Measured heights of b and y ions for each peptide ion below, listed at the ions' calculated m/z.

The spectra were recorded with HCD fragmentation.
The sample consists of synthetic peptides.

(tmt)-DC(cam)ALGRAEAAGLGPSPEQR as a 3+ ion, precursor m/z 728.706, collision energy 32
303.178:100% "y2";
941.470:81% "b17^2";
736.380:51% "b13^2";
828.422:51% "b15^2";
707.869:45% "b12^2";
551.779:42% "b8^2";
770.379:37% "y7";
175.119:36% "y1";
920.460:32% "y18^2";
451.739:30% "b6^2";
713.358:30% "y6";
651.327:29% "b11^2";
345.197:24% "b1";
1005.499:17% "b18^2";
940.485:15% "y9";
587.298:14% "b9^2";
622.816:14% "b10^2";
1082.559:14% "y11";
529.273:13% "y4";
689.349:11% "b4";
576.265:8% "b3";
1011.522:8% "y10";
357.182:7% "y6^2";
840.445:7% "y17^2";
1282.639:7% "y13";
385.693:5% "y7^2";
505.228:5% "b2";
784.906:5% "b14^2";
804.926:5% "y16^2";
487.258:4% "b7^2";
616.305:4% "y5";
746.370:4% "b5";
748.384:4% "y15^2";
883.463:4% "y8";
719.873:3% "y14^2";
1414.731:2% "b12";
265.140:1% "y4^2"

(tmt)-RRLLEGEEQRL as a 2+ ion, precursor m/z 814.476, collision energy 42
416.262:100% "y3";
748.928:57% "b10^2";
731.368:49% "y6";
606.849:41% "b8^2";
973.495:26% "y8";
1083.647:26% "b7";
386.271:25% "b1";
545.304:23% "y4";
1086.579:23% "y9";
670.878:22% "b9^2";
1340.748:21% "b9";
860.411:16% "y7";
542.327:15% "b7^2";
897.583:12% "b5";
288.203:10% "y2"

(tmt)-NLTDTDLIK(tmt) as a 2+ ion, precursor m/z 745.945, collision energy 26
602.444:100% "y3";
889.446:97% "b6";
673.372:95% "b4";
376.276:87% "y1";
818.518:73% "y5";
344.213:47% "b1";
1034.593:40% "y7";
1115.615:40% "b8";
457.297:38% "b2";
1002.531:31% "b7";
489.360:21% "y2";
558.345:21% "b3";
933.545:21% "y6";
1147.677:21% "y8";
717.471:13% "y4";
774.419:10% "b5";
359.239:1% "y4^2"

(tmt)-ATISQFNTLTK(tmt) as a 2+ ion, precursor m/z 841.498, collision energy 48
402.255:100% "b2";
301.207:75% "b1";
515.339:36% "b3";
376.276:34% "y1";
602.371:31% "b4";
477.323:28% "y2";
730.430:23% "b5";
590.407:12% "y3";
877.498:7% "b6";
691.455:6% "y4";
805.498:6% "y5";
991.541:6% "b7";
952.567:3% "y6";
1092.589:2% "b8"